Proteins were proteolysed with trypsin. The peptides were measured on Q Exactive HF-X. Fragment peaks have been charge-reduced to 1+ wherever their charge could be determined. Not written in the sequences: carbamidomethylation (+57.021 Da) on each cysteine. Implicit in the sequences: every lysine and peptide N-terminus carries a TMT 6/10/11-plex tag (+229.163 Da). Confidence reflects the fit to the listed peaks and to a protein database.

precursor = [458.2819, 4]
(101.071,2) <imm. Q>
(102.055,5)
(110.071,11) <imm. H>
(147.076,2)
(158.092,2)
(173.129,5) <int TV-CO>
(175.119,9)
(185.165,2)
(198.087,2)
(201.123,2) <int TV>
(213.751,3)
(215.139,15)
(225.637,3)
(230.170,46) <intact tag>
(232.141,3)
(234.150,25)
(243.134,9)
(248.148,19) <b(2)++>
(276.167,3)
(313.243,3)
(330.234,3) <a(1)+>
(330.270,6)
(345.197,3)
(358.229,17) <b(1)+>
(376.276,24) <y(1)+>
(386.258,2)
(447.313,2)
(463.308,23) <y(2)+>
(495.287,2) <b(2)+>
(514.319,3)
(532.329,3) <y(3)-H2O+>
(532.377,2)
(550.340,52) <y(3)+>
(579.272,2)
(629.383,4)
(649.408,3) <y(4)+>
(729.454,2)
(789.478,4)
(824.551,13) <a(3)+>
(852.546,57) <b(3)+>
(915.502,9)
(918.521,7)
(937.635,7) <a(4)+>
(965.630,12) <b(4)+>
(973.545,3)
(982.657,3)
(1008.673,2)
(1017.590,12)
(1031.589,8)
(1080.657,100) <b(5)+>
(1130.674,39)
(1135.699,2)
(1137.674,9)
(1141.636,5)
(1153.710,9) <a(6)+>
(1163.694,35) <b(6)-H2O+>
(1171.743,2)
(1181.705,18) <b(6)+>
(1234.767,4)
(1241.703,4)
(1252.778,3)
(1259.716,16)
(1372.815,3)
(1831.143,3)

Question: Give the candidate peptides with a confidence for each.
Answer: QHKLDTVSSK
Match probability: 99%

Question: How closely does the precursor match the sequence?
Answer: The calculated value is m/z 458.2818, and the resulting error is +0.3 ppm.